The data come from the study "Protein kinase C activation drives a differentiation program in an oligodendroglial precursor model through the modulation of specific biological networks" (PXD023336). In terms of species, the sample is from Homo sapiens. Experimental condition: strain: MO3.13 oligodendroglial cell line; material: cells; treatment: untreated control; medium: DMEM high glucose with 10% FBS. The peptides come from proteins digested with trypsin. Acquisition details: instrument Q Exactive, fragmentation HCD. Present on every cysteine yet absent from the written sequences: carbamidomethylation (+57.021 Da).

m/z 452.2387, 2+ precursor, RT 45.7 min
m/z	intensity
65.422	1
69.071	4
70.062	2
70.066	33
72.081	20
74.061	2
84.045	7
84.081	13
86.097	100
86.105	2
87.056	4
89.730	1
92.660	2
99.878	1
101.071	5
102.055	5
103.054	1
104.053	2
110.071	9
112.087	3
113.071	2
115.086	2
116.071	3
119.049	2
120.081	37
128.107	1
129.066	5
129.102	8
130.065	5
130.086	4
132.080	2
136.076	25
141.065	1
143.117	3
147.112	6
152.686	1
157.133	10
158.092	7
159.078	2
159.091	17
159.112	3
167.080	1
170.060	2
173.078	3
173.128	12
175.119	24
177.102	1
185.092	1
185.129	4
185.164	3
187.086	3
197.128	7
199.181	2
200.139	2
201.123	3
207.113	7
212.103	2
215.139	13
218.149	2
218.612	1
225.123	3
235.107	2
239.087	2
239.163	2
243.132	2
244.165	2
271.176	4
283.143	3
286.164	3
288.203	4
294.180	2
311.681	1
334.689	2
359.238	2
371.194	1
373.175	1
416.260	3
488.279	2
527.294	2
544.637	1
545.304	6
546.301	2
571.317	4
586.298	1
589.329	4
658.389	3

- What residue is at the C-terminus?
  Arginine, written R.

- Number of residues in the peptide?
  A total of 8 residues.

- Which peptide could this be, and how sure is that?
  {"AGWTEALR": "confident"}

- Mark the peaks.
    74.061 imm. T
  84.045 imm. E-H2O
  86.097 imm. L/I
  101.071 a2
  102.055 imm. E
  112.087 imm. R-NH3
  129.066 b2
  158.092 y1-NH3
  159.091 imm. W
  175.119 y1
  271.176 y2-NH3
  286.164 y5-H2O^2+
  288.203 y2
  359.238 y3
  488.279 y4
  571.317 y5-H2O
  589.329 y5

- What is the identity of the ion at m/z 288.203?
  Ion y2 is the peak at m/z 288.203: the last 2 residues (LR), charge 1+.

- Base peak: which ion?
  What appears at m/z 86.097 is imm. L/I, namely the immonium ion of leucine or isoleucine.

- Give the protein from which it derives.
  Threonylcarbamoyl-AMP synthase (YRDC, Q86U90), residues 64 to 71.